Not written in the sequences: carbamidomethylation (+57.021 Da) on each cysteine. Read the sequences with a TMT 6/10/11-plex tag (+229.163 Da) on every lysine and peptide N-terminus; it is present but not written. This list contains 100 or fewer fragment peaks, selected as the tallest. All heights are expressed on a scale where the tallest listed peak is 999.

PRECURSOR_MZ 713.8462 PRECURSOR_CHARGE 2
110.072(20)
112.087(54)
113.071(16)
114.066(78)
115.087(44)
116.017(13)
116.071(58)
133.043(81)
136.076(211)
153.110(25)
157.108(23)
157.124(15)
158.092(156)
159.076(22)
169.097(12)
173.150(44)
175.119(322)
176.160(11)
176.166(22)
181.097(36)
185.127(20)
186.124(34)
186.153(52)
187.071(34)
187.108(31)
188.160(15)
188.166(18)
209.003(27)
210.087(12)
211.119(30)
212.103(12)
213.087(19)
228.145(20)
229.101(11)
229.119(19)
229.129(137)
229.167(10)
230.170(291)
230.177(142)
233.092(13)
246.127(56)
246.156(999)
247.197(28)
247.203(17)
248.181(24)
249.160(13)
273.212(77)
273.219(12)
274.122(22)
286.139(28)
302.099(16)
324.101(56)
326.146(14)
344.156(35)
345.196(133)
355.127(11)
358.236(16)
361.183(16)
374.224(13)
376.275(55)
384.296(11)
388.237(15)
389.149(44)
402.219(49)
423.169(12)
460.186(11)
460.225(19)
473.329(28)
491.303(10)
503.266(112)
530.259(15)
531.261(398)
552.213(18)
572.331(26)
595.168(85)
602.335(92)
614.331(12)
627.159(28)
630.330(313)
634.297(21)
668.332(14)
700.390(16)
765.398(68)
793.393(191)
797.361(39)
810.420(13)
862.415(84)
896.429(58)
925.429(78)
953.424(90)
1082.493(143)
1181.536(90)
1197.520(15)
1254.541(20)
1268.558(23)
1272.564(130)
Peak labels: 112.09 is imm. R-NH3, 133.04 is imm. C(cam), 136.08 is imm. Y, 157.11 is y1-H2O, 158.09 is y1-NH3, 159.08 is int. GE-CO, 175.12 is y1, 187.07 is int. GE, 228.15 is y2-H2O, 229.12 is int. EV, 229.13 is y2-NH3, 230.17 is tag ion, 246.13 is int. CI-CO, 246.16 is y2, 274.12 is int. CI, 286.14 is int. GEV, 324.10 is int. YC, 344.16 is y3-NH3, 345.20 is b1, 361.18 is y3, 374.22 is a2, 389.15 is int. CID, 402.22 is b2, 423.17 is int. VYC, 460.19 is int. CIDA, 503.27 is a3, 531.26 is b3, 552.21 is int. EVYC, 602.34 is a4, 630.33 is b4, 634.30 is y5, 765.40 is a5, 793.39 is b5, 797.36 is y6, 896.43 is y7, 925.43 is a6, 953.42 is b6, 1082.49 is y9, 1181.54 is b8
Interpretation: DGEVYCIDAR [confident, 99%]
PTMs: only the fixed ones
Chemical formula: C57[13C]4H96N15[15N]O21S
Calculated mass: 1425.6761 Da
Error: +1.2 ppm
Cleavages seen: 9 of 9
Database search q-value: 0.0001
Observed mass: 1425.678 Da
Order not shown by the fragments: none

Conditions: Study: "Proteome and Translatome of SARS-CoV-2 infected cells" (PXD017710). The sample material stems from Homo sapiens. Recorded for this sample: run type: fraction series; material: cells; fraction: 1. Digest: trypsin. The fragmentation method was HCD, and the measurements were made on Q Exactive HF.